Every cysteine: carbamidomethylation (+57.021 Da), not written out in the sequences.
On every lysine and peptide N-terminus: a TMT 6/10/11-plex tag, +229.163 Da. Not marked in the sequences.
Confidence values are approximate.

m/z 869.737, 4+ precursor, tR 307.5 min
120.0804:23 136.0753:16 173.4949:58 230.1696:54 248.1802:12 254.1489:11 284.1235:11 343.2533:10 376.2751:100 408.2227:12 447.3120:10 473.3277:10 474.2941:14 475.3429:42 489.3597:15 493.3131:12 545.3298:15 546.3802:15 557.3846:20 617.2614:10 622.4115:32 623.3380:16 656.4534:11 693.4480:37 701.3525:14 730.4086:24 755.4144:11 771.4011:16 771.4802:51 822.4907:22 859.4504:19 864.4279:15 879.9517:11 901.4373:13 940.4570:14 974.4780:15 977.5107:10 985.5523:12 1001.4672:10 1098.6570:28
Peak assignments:
376.2751	y1
623.3380	y3
940.4570	y6
701.3525	y10^2+
879.9517	y13^2+
557.3846	b3
656.4534	b4
771.4802	b5
1098.6570	b8
254.1489	VPG internal
408.2227	PGPVG internal
120.0804	F immonium
230.1696	intact tag
Best hit: TIIVDVLDVPGPVGIPFLPHNLTTDSCK
Confidence in the match: 0.90
Chemical formula: C153[13C]8H261N35[15N]2O45S
Calculated monoisotopic mass: 3474.9202 Da
Intensity explained: 43%
Bonds covered: 9 of 27
Observed mass: 3474.919 Da
Likely also present: LMAGQEDSNGCINYEAFVK, 3+, precursor 868.77. Ions: b2 474.2941, y2 475.3429, b3 545.3298, y3 622.4115, y4 693.4480, b5 730.4086, y5 822.4907, b6 859.4504, b7 974.4780, y6 985.5523

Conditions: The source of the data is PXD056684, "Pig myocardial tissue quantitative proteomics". This sample is of Sus scrofa domesticus origin. Conditions of this sample: strain: Large White; material: myocardial tissue. Digestion: trypsin. How were the spectra acquired? On Orbitrap Fusion, using HCD.